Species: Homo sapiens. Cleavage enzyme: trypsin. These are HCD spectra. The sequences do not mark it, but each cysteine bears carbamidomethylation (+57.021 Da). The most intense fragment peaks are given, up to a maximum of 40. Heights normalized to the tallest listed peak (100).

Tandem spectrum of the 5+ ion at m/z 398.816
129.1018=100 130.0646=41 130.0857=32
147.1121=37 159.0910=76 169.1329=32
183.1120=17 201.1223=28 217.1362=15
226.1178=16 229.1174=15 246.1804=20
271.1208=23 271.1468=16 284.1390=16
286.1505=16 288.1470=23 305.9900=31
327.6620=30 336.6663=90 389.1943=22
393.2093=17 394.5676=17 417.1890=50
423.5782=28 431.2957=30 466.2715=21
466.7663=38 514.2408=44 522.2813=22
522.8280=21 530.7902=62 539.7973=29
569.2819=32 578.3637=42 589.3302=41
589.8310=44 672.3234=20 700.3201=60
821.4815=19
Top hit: IMREPWVEQDKFGKVK (confidence 99%)
PTMs: none
Chemical formula: C91H144N24O24S
Calculated monoisotopic mass: 1989.0506 Da
Explained intensity: 57%
Protein's organism: Homo sapiens
Precursor neutral mass: 1989.044 Da
Stretches of unproven order: I1-R3, E4-W6, E8-Q9, D10-K11, G13-K14
Fragment assignments:
129.1018 → y1-H2O
130.0857 → y1-NH3
147.1121 → y1
159.0910 → imm. W
201.1223 → b3^2
217.1362 → a2
246.1804 → y2
417.1890 → int MRE
431.2957 → y4
466.2715 → y8-H2O^2
466.7663 → y8-NH3^2
514.2408 → int MREP
530.7902 → y9-H2O^2
539.7973 → y9^2
569.2819 → int REPW
578.3637 → y5
589.3302 → y10^2
589.8310 → y10^2 M+1
821.4815 → y7